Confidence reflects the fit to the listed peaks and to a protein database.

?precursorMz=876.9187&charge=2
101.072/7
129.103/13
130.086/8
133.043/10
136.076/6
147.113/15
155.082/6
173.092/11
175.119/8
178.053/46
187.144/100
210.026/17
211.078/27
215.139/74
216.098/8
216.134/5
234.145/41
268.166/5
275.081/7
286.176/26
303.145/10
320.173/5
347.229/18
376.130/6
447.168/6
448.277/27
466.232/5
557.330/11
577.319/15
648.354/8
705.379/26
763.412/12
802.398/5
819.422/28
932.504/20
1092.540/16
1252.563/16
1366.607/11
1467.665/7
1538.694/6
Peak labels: 147.113 y1, 234.145 y2, 347.229 y3, 448.277 y4, 577.319 y5, 648.354 y6, 705.379 y7, 819.422 y8, 932.504 y9, 1092.540 y10, 1252.563 y11, 1366.607 y12, 1467.665 y13, 1538.694 y14, 215.139 b2, 286.176 b3, 129.103 y1-H2O, 130.086 y1-NH3, 216.134 y2-H2O, 802.398 y8-NH3, 268.166 b3-H2O, 187.144 a2, 155.082 int. AT-H2O, 173.092 int. AT, 216.098 int. TN, 275.081 int. NC(cam), 376.130 int. TNC(cam), 447.168 int. ATNC(cam), 133.043 immonium C(cam)
Shortlist:
1. TLATNC(cam)C(cam)LNGAETLSK (0.99)
Modified residues: carbamidomethylation on C6 and carbamidomethylation on C7
Error: +2.6 ppm
Matched intensity: 78%
Cleavages seen: 14 of 15
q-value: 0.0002
Observed mass: 1751.823 Da

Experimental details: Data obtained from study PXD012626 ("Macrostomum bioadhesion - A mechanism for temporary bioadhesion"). The sample under study is from Macrostomum lignano. Experimental condition: strain: DV1; material: tail tissue; extract: deglycosylated. Proteins were proteolysed with trypsin. The instrument in this experiment was Q Exactive; ions were fragmented by HCD.